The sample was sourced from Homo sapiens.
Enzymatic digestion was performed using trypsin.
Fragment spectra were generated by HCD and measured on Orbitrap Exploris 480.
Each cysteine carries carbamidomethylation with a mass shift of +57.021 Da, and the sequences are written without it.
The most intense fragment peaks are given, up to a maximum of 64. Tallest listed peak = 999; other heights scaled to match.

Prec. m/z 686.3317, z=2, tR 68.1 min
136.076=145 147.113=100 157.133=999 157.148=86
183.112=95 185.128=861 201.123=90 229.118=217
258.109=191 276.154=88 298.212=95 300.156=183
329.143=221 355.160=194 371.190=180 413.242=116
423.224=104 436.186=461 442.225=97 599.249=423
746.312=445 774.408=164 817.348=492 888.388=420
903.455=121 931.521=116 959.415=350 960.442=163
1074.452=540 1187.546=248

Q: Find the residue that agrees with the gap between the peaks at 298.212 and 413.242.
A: The residue matching the gap of 115.030 is aspartate (D), residue mass 115.027.

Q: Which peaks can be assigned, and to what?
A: 157.133: a2, 185.128: b2, 1074.452: y9, 817.348: y6, 436.186: y3, 746.312: y5, 599.249: y4, 888.388: y7, 959.415: y8, 1187.546: y10, 329.143: int DAAA, 229.118: int LD, 258.109: int DAA, 300.156: int LDA, 371.190: int LDAA, 136.076: imm(Y), 413.242: b4, 147.113: y1, 298.212: b3, 201.123: int LD-CO, 276.154: y2

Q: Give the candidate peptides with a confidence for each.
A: ALLDAAAFYCEK
Estimated confidence: 99%

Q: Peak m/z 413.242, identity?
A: The ion b4 accounts for m/z 413.242: the first 4 residues (ALLD), charge 1+.

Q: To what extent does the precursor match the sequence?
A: The mass error is -3.8 ppm, as the calculated m/z is 686.3343.

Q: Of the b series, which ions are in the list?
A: b2, b3 and b4.